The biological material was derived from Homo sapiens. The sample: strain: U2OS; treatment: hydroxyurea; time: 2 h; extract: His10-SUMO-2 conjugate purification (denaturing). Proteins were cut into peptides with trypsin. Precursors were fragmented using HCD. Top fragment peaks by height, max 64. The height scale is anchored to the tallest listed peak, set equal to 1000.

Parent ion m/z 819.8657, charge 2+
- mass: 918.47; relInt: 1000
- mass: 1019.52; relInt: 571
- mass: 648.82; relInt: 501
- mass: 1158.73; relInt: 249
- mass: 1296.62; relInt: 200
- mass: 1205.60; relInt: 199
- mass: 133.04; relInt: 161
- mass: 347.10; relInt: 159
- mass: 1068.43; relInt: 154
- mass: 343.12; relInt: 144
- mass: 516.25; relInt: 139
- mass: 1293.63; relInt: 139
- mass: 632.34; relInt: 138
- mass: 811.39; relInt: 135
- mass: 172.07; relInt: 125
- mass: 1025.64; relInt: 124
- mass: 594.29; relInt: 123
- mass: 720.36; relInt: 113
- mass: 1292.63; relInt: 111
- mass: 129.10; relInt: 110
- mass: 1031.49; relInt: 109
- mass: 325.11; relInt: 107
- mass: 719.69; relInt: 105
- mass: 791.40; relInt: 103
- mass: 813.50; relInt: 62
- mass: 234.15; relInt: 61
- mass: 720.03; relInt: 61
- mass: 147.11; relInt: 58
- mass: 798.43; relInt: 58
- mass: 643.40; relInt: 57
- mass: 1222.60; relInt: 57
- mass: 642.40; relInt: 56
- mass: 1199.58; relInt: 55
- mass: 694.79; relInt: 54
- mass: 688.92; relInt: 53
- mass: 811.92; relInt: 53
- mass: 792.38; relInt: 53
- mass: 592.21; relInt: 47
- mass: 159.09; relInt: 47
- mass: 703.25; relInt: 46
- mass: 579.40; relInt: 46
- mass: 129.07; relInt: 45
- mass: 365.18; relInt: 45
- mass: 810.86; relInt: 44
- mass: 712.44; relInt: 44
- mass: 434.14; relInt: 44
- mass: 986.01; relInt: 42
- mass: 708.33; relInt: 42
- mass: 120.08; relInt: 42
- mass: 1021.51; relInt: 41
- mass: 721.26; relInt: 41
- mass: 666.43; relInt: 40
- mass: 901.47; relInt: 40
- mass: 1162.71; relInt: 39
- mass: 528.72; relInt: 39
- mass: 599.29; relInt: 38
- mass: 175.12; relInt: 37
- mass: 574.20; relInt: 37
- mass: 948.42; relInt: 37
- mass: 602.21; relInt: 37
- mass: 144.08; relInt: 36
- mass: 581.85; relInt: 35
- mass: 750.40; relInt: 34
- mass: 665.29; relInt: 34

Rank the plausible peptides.
ADC(cam)SWTPLNTQMSK (confident, 99%)

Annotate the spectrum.
147.11 = y(1) +K | 234.15 = y(2) +S | 365.18 = y(3) +M | 594.29 = y(5) +TQ | 708.33 = y(6) +N | 918.47 = y(8) +PL | 1019.52 = y(9) +T | 1205.60 = y(10) +W | 1292.63 = y(11) +S | 347.10 = b(3) +ADC(cam) | 721.26 = b(6) +SWT | 129.10 = y(1)-H2O | 703.25 = b(6)-H2O | 810.86 = prec-H2O 2+ | 133.04 = Imm-C(cam) | 159.09 = Imm-W | 1293.63 = y(11) isotope